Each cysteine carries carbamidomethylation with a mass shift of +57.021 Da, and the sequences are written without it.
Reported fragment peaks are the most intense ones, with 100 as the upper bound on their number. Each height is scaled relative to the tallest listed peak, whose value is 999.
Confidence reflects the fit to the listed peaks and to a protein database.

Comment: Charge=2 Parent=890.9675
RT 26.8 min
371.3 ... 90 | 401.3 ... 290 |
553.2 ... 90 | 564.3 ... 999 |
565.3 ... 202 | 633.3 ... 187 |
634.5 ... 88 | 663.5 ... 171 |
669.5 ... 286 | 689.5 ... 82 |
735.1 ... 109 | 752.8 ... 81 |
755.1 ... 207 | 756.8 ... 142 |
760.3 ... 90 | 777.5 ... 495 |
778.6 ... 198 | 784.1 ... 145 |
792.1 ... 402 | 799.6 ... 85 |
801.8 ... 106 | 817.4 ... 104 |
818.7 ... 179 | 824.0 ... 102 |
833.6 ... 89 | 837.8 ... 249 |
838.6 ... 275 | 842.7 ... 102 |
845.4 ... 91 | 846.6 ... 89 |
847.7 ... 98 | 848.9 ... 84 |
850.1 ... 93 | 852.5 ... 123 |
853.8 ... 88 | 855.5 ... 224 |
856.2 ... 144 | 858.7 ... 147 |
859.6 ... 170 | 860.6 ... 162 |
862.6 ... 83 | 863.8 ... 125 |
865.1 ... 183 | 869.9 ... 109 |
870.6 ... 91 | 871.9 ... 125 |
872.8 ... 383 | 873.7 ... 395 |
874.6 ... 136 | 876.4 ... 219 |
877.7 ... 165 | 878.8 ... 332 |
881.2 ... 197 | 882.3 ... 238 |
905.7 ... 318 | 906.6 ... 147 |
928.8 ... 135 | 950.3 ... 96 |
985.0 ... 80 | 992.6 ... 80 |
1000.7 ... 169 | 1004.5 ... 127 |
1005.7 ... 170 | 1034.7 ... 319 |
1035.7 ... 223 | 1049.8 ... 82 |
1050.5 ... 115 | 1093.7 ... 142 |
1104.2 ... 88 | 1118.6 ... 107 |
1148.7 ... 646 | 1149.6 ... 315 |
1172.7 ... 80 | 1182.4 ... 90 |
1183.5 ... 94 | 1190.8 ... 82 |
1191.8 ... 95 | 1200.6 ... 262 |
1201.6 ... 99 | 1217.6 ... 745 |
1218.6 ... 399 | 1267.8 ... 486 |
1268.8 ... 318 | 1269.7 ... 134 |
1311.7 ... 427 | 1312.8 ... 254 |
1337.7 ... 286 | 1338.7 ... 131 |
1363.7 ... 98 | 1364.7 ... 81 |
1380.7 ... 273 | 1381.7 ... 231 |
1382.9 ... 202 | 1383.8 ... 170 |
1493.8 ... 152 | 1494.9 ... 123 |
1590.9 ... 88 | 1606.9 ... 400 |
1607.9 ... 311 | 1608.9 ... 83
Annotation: y4 at 564.3, b11 at 1217.6, y9 at 1148.7, y6 at 777.5, y10 at 1311.7, y13^2+ at 792.1, b14 at 1606.9, b11 isotope at 1218.6, y8 at 1034.7, y7 at 905.7, y9 isotope at 1149.6, b14 isotope at 1607.9, y3 at 401.3, b12 at 1380.7, b11-NH3 at 1200.6, y10 isotope at 1312.8, b12 isotope at 1381.7, y8 isotope at 1035.7, b8 at 876.4, y4 isotope at 565.3, y6 isotope at 778.6, b6 at 633.3, y5 at 663.5, b13 or y12-H2O at 1493.8, y7 isotope at 906.6, b9 at 1004.5, b10 at 1118.6, b11-NH3 isotope at 1201.6, a4 at 371.3
Matches:
- VVAEAYNEQNVYLLR, high, 99%
Molecular formula: C80H125N21O25 | Monoisotopic mass: 1779.9155 Da | Precursor error: +2.7 ppm | Residues the ladder does not order: A3-A5

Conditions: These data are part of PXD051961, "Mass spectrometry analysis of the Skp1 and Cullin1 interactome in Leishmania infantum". Biological source: Leishmania infantum. Sample conditions: material: promastigote cells; genotype: 3xmyc-mCherry::CUL1 tagged; treatment: anti-myc pull-down, bait CUL1; extract: anti-myc immunoprecipitate, on-bead tryptic digest. Digest: trypsin. MS instrument: LTQ Orbitrap Velos | fragmentation: CID. MS2 resolution: low (0.5 m/z tolerance).